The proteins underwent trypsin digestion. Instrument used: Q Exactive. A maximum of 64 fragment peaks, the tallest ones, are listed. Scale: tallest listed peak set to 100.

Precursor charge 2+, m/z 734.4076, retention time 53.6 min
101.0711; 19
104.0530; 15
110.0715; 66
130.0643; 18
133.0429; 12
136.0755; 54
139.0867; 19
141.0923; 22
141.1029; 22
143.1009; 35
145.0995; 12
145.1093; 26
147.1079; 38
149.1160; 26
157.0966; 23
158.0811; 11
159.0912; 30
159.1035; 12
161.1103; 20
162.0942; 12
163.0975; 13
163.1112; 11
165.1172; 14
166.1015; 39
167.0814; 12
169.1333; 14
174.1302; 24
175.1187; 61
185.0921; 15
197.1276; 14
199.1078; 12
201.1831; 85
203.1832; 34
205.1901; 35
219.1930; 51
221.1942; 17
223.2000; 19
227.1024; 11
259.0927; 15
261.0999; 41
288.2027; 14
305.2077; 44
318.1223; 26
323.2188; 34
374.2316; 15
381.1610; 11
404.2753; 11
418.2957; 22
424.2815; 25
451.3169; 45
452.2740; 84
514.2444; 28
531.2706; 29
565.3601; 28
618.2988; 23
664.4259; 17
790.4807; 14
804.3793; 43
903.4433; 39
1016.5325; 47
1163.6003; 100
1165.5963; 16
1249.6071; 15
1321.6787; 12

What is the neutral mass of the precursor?
The calculation (m/z − 1.00728) × 2 returns 1466.801 Da.

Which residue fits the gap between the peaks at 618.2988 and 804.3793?
Observed 186.0805, residue mass 186.0793, matched to tryptophan (W).

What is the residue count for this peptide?
Length: 9 residues.

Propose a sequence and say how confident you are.
(+304.21)-FIVWSPVC(+57.02)R, secure

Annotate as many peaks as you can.
y1+ at 175.12 | y4+ at 531.27 | y5+ at 618.30 | y6+ at 804.38 | y7+ at 903.44 | y8+ at 1016.53 | b1+ at 452.27 | b2+ at 565.36 | b3+ at 664.43 | y2-NH3+ at 318.12 | y4-NH3+ at 514.24 | a1+ at 424.28 | imm C(cam) at 133.04 | imm W at 159.09

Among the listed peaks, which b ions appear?
b1, b2 and b3.

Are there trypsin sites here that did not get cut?
Zero.

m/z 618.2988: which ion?
m/z 618.2988 is y5+: the last 5 residues (SPVCR), charge 1+.

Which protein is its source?
Glutathione peroxidase 1 (A0A1X8VCH5), residues 69 to 77.